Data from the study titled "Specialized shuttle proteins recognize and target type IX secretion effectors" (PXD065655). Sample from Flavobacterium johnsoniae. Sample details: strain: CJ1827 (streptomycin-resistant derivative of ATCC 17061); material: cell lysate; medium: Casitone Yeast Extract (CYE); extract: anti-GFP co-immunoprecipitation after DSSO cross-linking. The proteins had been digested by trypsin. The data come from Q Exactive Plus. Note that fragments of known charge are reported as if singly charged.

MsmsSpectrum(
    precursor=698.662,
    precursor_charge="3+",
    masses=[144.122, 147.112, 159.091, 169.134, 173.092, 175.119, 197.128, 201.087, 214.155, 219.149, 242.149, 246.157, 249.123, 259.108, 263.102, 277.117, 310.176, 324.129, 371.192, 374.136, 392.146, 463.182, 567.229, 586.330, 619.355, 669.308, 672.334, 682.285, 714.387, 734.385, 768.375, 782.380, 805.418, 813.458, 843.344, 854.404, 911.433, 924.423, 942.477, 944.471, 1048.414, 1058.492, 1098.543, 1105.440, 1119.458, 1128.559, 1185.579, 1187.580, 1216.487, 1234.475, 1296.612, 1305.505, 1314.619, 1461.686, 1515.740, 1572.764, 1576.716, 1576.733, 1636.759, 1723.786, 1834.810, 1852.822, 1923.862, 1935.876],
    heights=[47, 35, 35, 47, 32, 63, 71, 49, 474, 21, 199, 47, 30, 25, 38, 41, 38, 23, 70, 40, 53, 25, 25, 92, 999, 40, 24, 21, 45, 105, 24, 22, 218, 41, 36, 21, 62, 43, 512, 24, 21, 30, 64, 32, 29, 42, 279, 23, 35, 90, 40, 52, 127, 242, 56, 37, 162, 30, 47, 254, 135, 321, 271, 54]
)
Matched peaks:
  159.091 immonium W
  173.092 internal-AE-28
  175.119 y1
  201.087 internal-AE
  214.155 a2
  242.149 b2
  246.157 y2
  249.123 internal-EF-28
  259.108 internal-EF-18
  263.102 internal-FD
  277.117 internal-EF
  324.129 internal-HAD
  371.192 b3
  374.136 internal-EFD-18
  392.146 internal-EFD
  463.182 internal-AEFD
  619.355 y5
  734.385 y6
  805.418 y7
  942.477 y8
  1128.559 y9
  1185.579 y10
  1296.612 y11-18
  1314.619 y11
  1461.686 y12
  1576.716 y13
  1723.786 y14
  1834.810 y15-18
  1852.822 y15
  1923.862 y16
Match: (cam)-LAEFDFEGWHADPYIAR, 0.80